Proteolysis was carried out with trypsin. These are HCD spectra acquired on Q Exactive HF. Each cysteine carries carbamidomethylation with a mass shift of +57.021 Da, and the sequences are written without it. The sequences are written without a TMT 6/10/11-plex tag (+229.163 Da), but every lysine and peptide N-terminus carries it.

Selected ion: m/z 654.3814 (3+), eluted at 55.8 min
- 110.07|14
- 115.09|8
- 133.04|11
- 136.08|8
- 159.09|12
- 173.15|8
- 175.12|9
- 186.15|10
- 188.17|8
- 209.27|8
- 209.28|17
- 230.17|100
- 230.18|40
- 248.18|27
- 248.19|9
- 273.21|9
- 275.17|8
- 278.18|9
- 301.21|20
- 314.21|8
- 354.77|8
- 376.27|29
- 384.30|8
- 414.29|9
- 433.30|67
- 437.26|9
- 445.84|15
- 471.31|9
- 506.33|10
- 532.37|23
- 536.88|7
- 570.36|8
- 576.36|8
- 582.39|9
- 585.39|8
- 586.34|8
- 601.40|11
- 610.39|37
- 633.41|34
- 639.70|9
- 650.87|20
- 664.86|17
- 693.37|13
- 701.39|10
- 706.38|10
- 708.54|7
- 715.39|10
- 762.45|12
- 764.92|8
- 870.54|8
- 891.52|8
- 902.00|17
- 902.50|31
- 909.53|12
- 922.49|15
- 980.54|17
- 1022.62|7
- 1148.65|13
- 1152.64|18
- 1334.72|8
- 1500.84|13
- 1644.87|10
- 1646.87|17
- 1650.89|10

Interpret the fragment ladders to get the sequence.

The precursor at m/z 654.3814, charge 3+, has a neutral mass of 1960.122 Da.

For the y series, read from the C-terminus and start from water plus a proton (19.018):
y1 376.27: +357.25 = K(+229.16)
y2 433.30: +57.03 = G
y3 532.37: +99.07 = V
y4 633.41: +101.04 = T
y5 762.45: +129.04 = E
y6 922.49: +160.04 = C(+57.02)
y? 1334.72: +412.23 = an unread stretch
Difference between MH+ and the last y ion: 626.41 = an unread stretch

Stepping through the b ions from the N-terminus, beginning from a proton (1.007):
b1 301.21: +300.20 = A with the terminal +229.16
b2 414.29: +113.08 = L/I
b3 471.31: +57.02 = G

From b 471.31, y 1334.72 and the neutral mass: 156.11 = R

These singly charged ions give only part of the sequence: ALGR{412.23}CETVGK. Mass does not tell L from I, so L stands for either.

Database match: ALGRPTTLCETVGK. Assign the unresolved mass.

PTTL accounts for the 412.23 gap (calc. 412.232).
Calculated mass 1960.118 Da; observed 1960.122 Da.

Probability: 0.99
Interpreted peaks: 133.04 [immonium C(cam)], 230.17 [whole tag], 273.21 [a1+], 301.21 [b1+], 314.21 [b4++], 376.27 [y1+], 414.29 [b2+], 433.30 [y2+], 471.31 [b3+], 532.37 [y3+], 610.39 [b4-NH3+], 633.41 [y4+], 664.86 [b10++], 706.38 [b11-H2O++], 715.39 [b11++], 762.45 [y5+], 764.92 [b12++], 909.53 [b7-NH3+], 922.49 [y6+], 1022.62 [b8-NH3+], 1334.72 [y10+]